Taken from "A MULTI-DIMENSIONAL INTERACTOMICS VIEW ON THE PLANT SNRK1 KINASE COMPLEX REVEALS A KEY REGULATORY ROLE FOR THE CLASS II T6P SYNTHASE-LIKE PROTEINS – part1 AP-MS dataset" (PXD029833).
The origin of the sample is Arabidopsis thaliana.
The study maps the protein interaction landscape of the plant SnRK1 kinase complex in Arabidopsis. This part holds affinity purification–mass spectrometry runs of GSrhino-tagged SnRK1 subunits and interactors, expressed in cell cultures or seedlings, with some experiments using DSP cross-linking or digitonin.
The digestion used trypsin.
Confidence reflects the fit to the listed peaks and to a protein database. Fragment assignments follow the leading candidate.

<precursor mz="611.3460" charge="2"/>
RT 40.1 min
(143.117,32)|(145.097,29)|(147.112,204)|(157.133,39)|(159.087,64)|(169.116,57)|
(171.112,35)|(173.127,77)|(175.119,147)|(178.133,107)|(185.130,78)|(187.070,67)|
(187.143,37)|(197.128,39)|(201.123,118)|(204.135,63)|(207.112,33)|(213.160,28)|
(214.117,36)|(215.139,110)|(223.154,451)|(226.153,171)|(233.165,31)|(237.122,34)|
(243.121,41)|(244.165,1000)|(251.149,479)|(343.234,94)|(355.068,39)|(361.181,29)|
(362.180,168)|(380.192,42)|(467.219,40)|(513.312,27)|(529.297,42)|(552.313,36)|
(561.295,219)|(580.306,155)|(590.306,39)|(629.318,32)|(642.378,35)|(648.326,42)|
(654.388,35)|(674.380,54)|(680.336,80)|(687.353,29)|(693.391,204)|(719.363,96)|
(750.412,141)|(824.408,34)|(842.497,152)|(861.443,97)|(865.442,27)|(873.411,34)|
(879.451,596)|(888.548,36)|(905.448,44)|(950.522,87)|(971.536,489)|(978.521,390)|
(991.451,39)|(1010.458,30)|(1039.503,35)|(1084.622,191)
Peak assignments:
147.112,y(1) +K
244.165,y(2) +P
343.234,y(3) +V
529.297,y(5) +GE
642.378,y(6) +I
842.497,y(8) +SL
971.536,y(9) +E
1084.622,y(10) +L
251.149,b(2) +HL
380.192,b(3) +E
467.219,b(4) +S
580.306,b(5) +L
693.391,b(6) +I
750.412,b(7) +G
879.451,b(8) +E
978.521,b(9) +V
226.153,y(2)-H2O
362.180,b(3)-H2O
861.443,b(8)-H2O
223.154,a(2)
552.313,a(5)
950.522,a(9)
143.117,internal-IG-CO
171.112,internal-IG
173.127,internal-SL-CO
187.070,internal-GE
197.128,internal-VP
201.123,internal-SL
Leading candidate: HLESLIGEVPK
Conf.: high, 99%
Mods: none
Molecular formula: C55H92N14O17
Theoretical neutral mass: 1220.6765 Da
Mass error: +0.8 ppm
Backbone bonds with an ion: 10 of 10
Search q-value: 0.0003
Residues whose order the peaks leave open: none